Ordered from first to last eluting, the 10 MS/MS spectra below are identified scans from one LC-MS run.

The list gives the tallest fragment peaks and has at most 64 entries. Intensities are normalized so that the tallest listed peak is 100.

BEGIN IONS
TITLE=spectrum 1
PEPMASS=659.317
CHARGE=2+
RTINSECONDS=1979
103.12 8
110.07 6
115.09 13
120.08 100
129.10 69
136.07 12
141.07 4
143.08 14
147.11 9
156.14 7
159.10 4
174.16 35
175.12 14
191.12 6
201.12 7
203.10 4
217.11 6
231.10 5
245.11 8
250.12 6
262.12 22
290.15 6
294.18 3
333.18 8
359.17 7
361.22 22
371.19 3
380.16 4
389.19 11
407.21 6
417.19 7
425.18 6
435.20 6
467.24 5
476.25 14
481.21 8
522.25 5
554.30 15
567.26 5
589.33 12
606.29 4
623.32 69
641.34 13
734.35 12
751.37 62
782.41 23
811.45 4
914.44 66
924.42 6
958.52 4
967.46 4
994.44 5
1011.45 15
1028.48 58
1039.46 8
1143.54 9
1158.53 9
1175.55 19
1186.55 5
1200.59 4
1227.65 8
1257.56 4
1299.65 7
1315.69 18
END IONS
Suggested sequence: AAFNYQFDSVR (99%)
Modifications: none; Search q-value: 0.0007
Peak labels:
mz,ion
115.09,a2
120.08,immonium F
136.07,immonium Y
175.12,y1
262.12,FN internal
290.15,b3
361.22,y3
425.18,FNY internal
476.25,y4
567.26,b5
606.29,y5-NH3
623.32,y5
734.35,y6-NH3
751.37,y6
914.44,y7
1011.45,y8-NH3
1028.48,y8
1158.53,y9-NH3
1175.55,y9

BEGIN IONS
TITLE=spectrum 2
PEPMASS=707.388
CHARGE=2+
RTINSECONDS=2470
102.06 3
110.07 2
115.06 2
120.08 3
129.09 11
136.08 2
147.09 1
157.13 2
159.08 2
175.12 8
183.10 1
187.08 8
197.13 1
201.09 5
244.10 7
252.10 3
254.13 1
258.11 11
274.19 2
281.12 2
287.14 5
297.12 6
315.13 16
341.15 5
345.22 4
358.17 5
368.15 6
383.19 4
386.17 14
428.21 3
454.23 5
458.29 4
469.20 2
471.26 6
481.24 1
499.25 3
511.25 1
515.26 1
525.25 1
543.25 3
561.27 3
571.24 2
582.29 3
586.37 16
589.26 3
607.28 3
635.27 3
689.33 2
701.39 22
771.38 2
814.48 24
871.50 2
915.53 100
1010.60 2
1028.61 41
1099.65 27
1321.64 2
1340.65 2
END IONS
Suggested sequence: AGGEAITLDQLAVR (99%)
Modifications: none; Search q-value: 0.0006
Peak labels:
mz,ion
102.06,immonium E
175.12,y1
244.10,DQ internal
258.11,GEA internal
274.19,y2
287.14,a4
297.12,b4-H2O
315.13,b4
345.22,y3
358.17,a5
368.15,b5-H2O
386.17,b5
428.21,DQLA internal
471.26,a6
481.24,b6-H2O
499.25,b6
582.29,b7-H2O
586.37,y5
701.39,y6
814.48,y7
915.53,y8
1010.60,y9-H2O
1028.61,y9
1099.65,y10

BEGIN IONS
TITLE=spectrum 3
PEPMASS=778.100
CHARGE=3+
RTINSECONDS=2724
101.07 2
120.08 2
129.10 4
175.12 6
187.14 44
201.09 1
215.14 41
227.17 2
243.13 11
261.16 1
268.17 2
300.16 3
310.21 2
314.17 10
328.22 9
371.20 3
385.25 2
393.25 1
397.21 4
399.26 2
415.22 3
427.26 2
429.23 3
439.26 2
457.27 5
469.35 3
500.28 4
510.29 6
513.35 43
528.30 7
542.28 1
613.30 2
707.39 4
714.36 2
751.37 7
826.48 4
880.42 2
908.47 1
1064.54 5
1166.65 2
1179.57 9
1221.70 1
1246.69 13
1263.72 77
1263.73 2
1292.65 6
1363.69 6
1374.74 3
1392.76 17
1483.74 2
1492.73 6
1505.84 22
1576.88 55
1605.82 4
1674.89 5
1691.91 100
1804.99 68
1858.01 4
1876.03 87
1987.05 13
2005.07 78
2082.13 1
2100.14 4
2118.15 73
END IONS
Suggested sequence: TLLEAIDAIEPPSRPTDKPLR (99%)
Modifications: none; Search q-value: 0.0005
Peak labels:
mz,ion
175.12,y1
187.14,a2
201.09,EA internal
215.14,b2
243.13,LE internal
300.16,AID internal
310.21,b3-H2O
314.17,LEA internal
328.22,b3
385.25,y3
427.26,LLEA internal
439.26,b4-H2O
457.27,b4
510.29,b5-H2O
513.35,y4
528.30,b5
826.48,y7
1166.65,prec^2+
1246.69,y11-NH3
1263.72,y11
1374.74,y12-H2O
1392.76,y12
1505.84,y13
1576.88,y14
1674.89,y15-NH3
1691.91,y15
1804.99,y16
1858.01,y17-H2O
1876.03,y17
1987.05,y18-H2O
2005.07,y18
2100.14,y19-H2O
2118.15,y19

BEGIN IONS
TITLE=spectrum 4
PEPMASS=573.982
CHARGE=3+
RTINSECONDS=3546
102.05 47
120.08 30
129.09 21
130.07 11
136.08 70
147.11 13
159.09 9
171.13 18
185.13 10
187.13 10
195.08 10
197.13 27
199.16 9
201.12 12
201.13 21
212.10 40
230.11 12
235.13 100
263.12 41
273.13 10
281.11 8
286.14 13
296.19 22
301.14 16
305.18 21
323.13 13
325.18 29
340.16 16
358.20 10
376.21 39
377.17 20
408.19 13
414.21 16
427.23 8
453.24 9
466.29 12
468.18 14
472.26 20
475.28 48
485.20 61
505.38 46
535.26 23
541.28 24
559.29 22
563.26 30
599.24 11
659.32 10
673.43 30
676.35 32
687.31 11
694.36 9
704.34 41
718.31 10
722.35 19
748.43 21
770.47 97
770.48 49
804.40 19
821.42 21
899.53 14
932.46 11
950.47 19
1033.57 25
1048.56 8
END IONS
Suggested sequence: NPLFSYVEPVVVASAK (98%)
Modifications: none; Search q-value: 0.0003
Peak labels:
mz,ion
102.05,immonium E
120.08,immonium F
136.08,immonium Y
147.11,y1
195.08,b2-NH3
201.12,y2-NH3
212.10,b2
305.18,y3
325.18,b3
358.20,y4-H2O
376.21,y4
472.26,b4
475.28,y5
541.28,b5-H2O
559.29,b5
673.43,y7
704.34,b6-H2O
722.35,b6
770.48,y8
804.40,b7-NH3
821.42,b7
899.53,y9
932.46,b8-H2O
950.47,b8

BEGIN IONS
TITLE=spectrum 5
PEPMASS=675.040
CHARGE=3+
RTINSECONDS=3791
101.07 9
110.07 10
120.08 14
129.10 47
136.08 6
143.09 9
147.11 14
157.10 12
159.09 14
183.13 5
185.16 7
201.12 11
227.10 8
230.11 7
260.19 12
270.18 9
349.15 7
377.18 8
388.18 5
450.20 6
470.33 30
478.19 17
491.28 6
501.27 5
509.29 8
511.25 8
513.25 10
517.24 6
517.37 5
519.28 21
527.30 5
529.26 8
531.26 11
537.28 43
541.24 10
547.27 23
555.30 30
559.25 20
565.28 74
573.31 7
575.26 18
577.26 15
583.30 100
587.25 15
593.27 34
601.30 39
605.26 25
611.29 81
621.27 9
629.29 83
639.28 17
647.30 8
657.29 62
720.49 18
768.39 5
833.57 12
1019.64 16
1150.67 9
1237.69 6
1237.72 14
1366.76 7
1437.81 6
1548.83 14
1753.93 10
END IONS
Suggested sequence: GVISTQAESMWIHLPIIK (99%)
Modifications: none; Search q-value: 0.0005
Peak labels:
mz,ion
101.07,immonium Q
110.07,immonium H
129.10,a2
147.11,y1
157.10,b2
159.09,immonium W
260.19,y2
270.18,b3
388.18,STQA internal
470.33,y4
720.49,y6
768.39,b8-H2O
833.57,y7
1019.64,y8
1150.67,y9
1237.72,y10
1366.76,y11
1437.81,y12
1548.83,y13-NH3
1753.93,y15

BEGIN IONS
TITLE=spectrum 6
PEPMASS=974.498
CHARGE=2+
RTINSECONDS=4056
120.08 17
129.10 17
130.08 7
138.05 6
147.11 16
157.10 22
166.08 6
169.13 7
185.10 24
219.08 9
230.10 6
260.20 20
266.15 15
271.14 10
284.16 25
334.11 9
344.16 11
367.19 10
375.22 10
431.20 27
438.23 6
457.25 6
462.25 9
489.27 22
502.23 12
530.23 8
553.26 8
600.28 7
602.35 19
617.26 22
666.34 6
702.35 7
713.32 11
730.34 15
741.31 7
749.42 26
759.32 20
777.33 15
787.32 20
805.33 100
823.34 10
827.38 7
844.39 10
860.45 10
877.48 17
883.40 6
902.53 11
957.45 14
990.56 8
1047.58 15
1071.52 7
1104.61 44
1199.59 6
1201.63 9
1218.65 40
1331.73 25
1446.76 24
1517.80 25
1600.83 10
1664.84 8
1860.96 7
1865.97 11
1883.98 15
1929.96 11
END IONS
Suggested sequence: SPVM(ox)ADLNGGLQFLNDLK (99%)
Modifications: oxidation on M4; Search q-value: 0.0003
Peak labels:
mz,ion
120.08,immonium F
157.10,a2
219.08,M(ox)A internal
260.20,y2
266.15,b3-H2O
284.16,b3
334.11,M(ox)AD internal
344.16,PVM(ox) internal
375.22,y3
431.20,b4
438.23,b5-CH4SO
489.27,y4
502.23,b5
530.23,PVM(ox)AD internal
553.26,b6-CH4SO
602.35,y5
617.26,b6
666.34,b7-CH4SO
702.35,a7
730.34,b7
749.42,y6
844.39,b8
860.45,y7-NH3
877.48,y7
883.40,b9-H2O
990.56,y8
1047.58,y9
1071.52,b11
1104.61,y10
1199.59,b12
1201.63,y11-NH3
1218.65,y11
1331.73,y12
1446.76,y13
1517.80,y14
1600.83,y15-CH4SO
1664.84,y15
1860.96,y17

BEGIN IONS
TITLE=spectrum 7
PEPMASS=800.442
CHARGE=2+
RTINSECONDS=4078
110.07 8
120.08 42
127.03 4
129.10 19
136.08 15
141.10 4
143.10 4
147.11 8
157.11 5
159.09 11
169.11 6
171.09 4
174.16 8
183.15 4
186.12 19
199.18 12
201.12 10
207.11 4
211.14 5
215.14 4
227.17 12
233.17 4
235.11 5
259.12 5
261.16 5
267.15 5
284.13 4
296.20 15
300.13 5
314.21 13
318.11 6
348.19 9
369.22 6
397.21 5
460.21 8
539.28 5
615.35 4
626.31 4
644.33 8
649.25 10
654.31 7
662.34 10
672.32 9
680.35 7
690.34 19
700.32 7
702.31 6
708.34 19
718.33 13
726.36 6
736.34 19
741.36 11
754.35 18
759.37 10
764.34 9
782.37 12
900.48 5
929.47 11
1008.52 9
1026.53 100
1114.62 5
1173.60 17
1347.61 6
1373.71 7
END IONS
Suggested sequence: LLSLFPGLGYAASYK (99%)
Modifications: none; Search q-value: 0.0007
Peak labels:
mz,ion
120.08,immonium F
136.08,immonium Y
147.11,y1
199.18,a2
201.12,LS internal
207.11,YA-CO internal
227.17,b2
233.17,LF-CO internal
235.11,YA internal
261.16,LF internal
296.20,b3-H2O
314.21,b3
348.19,SLF internal
397.21,y3
539.28,y5
741.36,y7-H2O
759.37,y7
929.47,y9
1008.52,y10-H2O
1026.53,y10
1114.62,b11-H2O
1173.60,y11
1373.71,y13

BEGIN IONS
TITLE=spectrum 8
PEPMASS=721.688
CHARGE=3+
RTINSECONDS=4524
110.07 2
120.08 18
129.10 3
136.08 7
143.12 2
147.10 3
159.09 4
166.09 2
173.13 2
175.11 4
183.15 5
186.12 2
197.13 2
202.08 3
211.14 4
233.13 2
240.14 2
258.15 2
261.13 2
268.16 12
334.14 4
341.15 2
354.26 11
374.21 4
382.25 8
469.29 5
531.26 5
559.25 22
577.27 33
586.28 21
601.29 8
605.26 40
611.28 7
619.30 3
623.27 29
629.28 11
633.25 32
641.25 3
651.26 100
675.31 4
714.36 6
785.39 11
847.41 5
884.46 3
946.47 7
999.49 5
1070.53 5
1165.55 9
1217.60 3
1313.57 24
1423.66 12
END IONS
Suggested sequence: M(ox)LIGMVDAVFADVAQPDQAR (85%); else MLIGM(ox)VDAVFADVAQPDQAR (5%)
The peaks do not settle the modification site.
Modifications: oxidation on M1; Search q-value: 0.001
Peak labels for the first candidate:
mz,ion
120.08,immonium F
197.13,b2-CH4SO
233.13,a2
261.13,b2
374.21,b3
714.36,y6
785.39,y7
847.41,b8
884.46,y8
946.47,b9
999.49,y9
1070.53,y10
1217.60,y11

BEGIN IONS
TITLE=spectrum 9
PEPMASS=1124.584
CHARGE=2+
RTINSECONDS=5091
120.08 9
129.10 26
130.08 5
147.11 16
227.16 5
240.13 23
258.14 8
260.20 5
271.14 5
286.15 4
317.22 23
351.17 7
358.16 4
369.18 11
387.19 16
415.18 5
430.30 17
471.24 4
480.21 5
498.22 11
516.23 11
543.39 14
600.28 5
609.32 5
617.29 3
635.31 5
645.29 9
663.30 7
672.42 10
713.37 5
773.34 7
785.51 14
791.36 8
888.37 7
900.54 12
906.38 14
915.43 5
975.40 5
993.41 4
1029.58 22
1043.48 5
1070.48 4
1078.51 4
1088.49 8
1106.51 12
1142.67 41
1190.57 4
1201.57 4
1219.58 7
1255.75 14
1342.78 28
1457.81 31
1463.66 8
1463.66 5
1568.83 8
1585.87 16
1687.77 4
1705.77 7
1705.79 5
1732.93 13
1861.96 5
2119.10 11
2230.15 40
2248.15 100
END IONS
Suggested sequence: EKEEFQDSILEDLELLGIK (99%)
Modifications: none; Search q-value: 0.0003
Peak labels:
mz,ion
120.08,immonium F
129.10,y1-H2O
147.11,y1
240.13,b2-H2O
260.20,y2
317.22,y3
358.16,LED internal
387.19,b3
430.30,y4
471.24,ILED internal
498.22,b4-H2O
516.23,b4
543.39,y5
635.31,a5
645.29,b5-H2O
663.30,b5
773.34,b6-H2O
785.51,y7
791.36,b6
888.37,b7-H2O
900.54,y8
906.38,b7
975.40,b8-H2O
993.41,b8
1029.58,y9
1078.51,a9
1088.49,b9-H2O
1106.51,b9
1142.67,y10
1201.57,b10-H2O
1219.58,b10
1255.75,y11
1342.78,y12
1457.81,y13
1463.66,b12
1568.83,y14-NH3
1585.87,y14
1687.77,b14-H2O
1705.77,b14
1732.93,y15
1861.96,y16
2119.10,y18
2248.15,prec

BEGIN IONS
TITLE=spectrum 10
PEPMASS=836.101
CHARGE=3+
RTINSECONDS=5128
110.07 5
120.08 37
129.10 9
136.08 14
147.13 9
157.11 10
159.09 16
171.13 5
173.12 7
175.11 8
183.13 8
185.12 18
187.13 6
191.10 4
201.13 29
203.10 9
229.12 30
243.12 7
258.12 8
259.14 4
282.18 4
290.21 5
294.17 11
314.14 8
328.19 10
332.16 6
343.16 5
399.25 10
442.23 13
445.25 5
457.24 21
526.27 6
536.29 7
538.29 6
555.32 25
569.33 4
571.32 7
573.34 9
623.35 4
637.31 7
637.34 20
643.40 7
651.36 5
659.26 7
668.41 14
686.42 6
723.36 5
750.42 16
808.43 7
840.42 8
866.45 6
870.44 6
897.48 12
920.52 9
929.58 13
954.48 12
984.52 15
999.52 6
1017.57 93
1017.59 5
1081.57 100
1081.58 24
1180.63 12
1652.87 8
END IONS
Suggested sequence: DLVNLLSEANQEVPSFLTTIM(ox)R (99%)
Modifications: oxidation on M21; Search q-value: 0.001
Peak labels:
mz,ion
120.08,immonium F
201.13,a2
203.10,TT internal
229.12,b2
314.14,ANQ internal
328.19,b3
332.16,PSF internal
442.23,b4
445.25,PSFL internal
536.29,y4
538.29,b5-NH3
555.32,b5
573.34,y5-CH4SO
637.34,y5
651.36,b6-NH3
668.41,b6
686.42,y6-CH4SO
750.42,y6
866.45,b8-H2O
897.48,y7
920.52,y8-CH4SO
984.52,y8
1017.57,y9-CH4SO
1081.57,y9
1180.63,y10

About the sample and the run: Peptides were produced with trypsin as the protease.